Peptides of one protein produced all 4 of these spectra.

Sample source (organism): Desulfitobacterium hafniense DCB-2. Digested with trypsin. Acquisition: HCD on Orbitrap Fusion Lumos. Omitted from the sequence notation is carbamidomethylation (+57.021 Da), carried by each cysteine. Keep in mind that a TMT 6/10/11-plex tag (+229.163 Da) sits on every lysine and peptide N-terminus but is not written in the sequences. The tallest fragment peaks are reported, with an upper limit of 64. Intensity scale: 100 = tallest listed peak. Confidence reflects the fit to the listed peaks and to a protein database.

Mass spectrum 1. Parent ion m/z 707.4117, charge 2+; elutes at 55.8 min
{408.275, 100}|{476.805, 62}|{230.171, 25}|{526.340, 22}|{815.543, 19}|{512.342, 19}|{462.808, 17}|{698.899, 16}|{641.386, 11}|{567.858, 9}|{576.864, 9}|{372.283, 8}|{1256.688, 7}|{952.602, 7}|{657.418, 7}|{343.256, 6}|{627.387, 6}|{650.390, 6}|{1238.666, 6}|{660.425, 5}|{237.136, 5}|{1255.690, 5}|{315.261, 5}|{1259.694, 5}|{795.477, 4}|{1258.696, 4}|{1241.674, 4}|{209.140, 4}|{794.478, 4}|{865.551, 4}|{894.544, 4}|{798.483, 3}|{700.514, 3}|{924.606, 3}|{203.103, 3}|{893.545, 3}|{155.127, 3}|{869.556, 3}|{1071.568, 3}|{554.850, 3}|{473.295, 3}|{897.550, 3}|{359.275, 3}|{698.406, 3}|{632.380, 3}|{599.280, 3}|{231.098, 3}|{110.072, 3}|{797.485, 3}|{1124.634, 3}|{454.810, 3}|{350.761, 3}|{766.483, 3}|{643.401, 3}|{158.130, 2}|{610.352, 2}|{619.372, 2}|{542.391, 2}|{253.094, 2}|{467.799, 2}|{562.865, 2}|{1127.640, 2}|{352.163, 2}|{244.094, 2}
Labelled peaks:
m/z 599.280: y5
m/z 1071.568: y7 +KD
m/z 343.256: b1 +I
m/z 700.514: b2 +K
m/z 815.543: b3 +D
m/z 952.602: b4 +H
m/z 476.805: b4^2
m/z 526.340: b5^2 +V
m/z 576.864: b6^2 +T
m/z 641.386: b7^2 +E
m/z 244.094: y2-18
m/z 467.799: b4-18^2
m/z 567.858: b6-18^2
m/z 632.380: b7-18^2
m/z 315.261: a1
m/z 924.606: a4
m/z 698.406: p-18^2
m/z 698.899: p-17^2
m/z 352.163: internal-DHV
m/z 610.352: internal-KDH
m/z 110.072: immonium H
m/z 230.171: cleaved tag
Peptide matches:
* IKDHVTEN: almost certain, 99%

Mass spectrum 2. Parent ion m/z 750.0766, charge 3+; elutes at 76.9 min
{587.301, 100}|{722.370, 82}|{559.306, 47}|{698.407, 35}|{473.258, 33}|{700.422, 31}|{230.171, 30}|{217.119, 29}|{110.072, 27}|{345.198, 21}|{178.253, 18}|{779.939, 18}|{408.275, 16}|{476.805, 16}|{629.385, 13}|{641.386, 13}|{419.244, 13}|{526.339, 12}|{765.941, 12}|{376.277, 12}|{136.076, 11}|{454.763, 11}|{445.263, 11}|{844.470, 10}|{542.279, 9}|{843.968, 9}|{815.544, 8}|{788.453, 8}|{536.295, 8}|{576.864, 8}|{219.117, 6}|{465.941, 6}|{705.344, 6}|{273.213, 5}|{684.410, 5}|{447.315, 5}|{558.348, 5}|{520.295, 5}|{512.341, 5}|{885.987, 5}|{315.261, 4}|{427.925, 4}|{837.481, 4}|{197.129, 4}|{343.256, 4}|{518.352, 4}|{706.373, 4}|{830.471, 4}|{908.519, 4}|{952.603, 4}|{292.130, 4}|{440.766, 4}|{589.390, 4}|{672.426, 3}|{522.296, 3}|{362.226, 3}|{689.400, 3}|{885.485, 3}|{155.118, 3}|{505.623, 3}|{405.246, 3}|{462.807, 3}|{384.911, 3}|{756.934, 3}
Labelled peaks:
m/z 217.119: y2 +PT
m/z 343.256: b1 +I
m/z 815.544: b3 +KD
m/z 408.275: b3^2
m/z 952.603: b4 +H
m/z 476.805: b4^2
m/z 526.339: b5^2 +V
m/z 576.864: b6^2 +T
m/z 641.386: b7^2 +E
m/z 698.407: b8^2 +N
m/z 779.939: b9^2 +Y
m/z 843.968: b10^2 +Q
m/z 689.400: b8-18^2
m/z 315.261: a1
m/z 110.072: immonium H
m/z 136.076: immonium Y
m/z 230.171: cleaved tag
m/z 844.470: b10^2 M+1
Peptide matches:
* IKDHVTENYQM[Oxidation]VVPT: almost certain, 99%

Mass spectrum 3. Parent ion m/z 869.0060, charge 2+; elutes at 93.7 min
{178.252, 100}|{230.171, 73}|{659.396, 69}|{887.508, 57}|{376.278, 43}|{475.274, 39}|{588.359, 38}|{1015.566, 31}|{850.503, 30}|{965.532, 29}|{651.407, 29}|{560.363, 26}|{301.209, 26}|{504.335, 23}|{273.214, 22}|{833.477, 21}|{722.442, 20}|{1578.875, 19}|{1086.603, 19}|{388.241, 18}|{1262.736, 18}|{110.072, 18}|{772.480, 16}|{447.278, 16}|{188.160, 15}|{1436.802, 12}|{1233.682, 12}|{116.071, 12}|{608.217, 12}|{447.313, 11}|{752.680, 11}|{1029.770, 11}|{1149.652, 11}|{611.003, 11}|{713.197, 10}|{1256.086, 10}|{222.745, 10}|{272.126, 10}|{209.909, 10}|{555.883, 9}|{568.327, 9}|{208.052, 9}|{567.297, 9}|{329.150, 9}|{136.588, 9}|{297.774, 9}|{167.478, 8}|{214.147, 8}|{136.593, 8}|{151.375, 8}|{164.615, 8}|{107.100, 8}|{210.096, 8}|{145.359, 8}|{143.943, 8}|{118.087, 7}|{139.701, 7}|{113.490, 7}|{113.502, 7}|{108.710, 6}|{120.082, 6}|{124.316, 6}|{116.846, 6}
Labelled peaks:
m/z 376.278: y1 +K
m/z 447.313: y2 +A
m/z 504.335: y3 +G
m/z 651.407: y4 +F
m/z 722.442: y5 +A
m/z 850.503: y6 +Q
m/z 965.532: y7 +D
m/z 1149.652: y9 +AL
m/z 1262.736: y10 +L
m/z 1436.802: y12 +SS
m/z 301.209: b1 +A
m/z 388.241: b2 +S
m/z 475.274: b3 +S
m/z 588.359: b4 +L
m/z 659.396: b5 +A
m/z 772.480: b6 +L
m/z 887.508: b7 +D
m/z 1015.566: b8 +Q
m/z 1086.603: b9 +A
m/z 1233.682: b10 +F
m/z 833.477: y6-17
m/z 273.214: a1
m/z 447.278: a3
m/z 560.363: a4
m/z 120.082: immonium F
m/z 230.171: cleaved tag
Peptide matches:
* ASSLALDQAFGAK: almost certain, 99%

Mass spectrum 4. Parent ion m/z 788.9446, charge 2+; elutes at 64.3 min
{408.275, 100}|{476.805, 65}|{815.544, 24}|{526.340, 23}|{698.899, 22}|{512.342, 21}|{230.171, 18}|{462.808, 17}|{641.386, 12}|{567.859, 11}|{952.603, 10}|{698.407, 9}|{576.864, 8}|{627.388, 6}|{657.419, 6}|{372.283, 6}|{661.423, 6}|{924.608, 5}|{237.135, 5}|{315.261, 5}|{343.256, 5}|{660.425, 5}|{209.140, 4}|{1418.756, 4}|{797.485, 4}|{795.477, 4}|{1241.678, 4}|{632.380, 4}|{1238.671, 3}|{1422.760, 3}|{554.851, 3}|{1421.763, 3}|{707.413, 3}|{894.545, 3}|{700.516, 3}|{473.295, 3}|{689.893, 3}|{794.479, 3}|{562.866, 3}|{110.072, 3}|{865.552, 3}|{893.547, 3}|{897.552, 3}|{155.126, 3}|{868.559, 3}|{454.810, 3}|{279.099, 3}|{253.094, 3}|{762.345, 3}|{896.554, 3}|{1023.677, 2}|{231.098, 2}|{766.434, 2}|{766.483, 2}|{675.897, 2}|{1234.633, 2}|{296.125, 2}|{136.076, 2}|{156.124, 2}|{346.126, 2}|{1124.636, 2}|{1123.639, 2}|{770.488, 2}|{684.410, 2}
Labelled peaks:
m/z 296.125: y2 +NY
m/z 762.345: y6
m/z 1234.633: y8 +KD
m/z 343.256: b1 +I
m/z 700.516: b2 +K
m/z 815.544: b3 +D
m/z 952.603: b4 +H
m/z 476.805: b4^2
m/z 526.340: b5^2 +V
m/z 576.864: b6^2 +T
m/z 641.386: b7^2 +E
m/z 698.407: b8^2 +N
m/z 279.099: y2-17
m/z 567.859: b6-18^2
m/z 632.380: b7-18^2
m/z 689.893: b8-17^2
m/z 315.261: a1
m/z 924.608: a4
m/z 110.072: immonium H
m/z 136.076: immonium Y
m/z 230.171: cleaved tag
Peptide matches:
* IKDHVTENY: almost certain, 99%

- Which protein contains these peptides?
  Hydrogen:quinone oxidoreductase (Dhaf_2742, B8FWF6).

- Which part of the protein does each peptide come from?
  ASSLALDQAFGAK (70-82), IKDHVTEN (439-446), IKDHVTENY (439-447), IKDHVTENYQMVVPT (439-453).

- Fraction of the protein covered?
  28 of 518 residues covered (5%).